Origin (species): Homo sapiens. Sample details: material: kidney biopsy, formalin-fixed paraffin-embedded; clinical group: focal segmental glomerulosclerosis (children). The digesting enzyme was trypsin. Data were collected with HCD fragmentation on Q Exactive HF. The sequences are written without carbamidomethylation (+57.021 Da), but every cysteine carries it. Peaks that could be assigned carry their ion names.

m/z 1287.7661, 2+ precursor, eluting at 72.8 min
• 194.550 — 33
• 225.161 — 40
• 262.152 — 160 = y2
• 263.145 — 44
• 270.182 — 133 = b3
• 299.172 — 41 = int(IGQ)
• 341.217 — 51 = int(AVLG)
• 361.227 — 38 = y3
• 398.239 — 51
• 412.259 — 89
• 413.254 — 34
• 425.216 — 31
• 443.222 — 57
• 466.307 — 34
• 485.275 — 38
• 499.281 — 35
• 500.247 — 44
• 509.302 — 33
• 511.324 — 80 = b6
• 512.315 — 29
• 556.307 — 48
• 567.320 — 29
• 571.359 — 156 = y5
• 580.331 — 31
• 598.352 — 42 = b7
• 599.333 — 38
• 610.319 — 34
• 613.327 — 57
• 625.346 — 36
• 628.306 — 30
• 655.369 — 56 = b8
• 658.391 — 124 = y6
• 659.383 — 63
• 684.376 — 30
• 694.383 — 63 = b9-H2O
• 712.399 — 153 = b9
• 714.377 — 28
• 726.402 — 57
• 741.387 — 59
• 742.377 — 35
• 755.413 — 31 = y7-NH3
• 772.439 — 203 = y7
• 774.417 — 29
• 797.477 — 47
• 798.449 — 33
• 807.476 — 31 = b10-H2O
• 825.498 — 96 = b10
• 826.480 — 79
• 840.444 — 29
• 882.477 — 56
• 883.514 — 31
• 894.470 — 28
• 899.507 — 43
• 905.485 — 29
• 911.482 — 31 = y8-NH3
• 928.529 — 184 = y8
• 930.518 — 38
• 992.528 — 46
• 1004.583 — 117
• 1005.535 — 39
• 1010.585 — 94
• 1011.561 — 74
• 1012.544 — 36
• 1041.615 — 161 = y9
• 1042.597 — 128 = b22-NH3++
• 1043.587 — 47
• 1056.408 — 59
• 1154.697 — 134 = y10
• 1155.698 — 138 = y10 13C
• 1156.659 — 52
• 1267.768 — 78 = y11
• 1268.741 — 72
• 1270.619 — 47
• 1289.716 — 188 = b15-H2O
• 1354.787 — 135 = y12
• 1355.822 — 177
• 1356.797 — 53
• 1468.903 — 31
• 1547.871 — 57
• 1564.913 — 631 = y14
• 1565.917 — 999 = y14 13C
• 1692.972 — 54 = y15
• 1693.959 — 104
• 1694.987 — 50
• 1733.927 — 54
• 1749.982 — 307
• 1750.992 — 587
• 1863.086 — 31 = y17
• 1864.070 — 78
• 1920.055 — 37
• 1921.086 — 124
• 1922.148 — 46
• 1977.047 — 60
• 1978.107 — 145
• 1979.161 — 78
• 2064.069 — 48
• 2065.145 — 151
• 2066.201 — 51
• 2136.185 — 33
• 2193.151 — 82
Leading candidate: VAVLGASGGIGQPLSLLLK(+27.99)NSPLVSR
Confidence: 90%
Modified residues: formylation on K19
Molecular formula: C115H200N32O34
Share of listed intensity explained: 48%
Bonds covered: 18 of 25
Source protein: Malate dehydrogenase, mitochondrial (MDH2, P40926)
Protein's organism: Homo sapiens
Precursor neutral mass: 2573.518 Da
Order taken from the database: V1-V3, L4-A6, P13-L14, P22-L23, S25-R26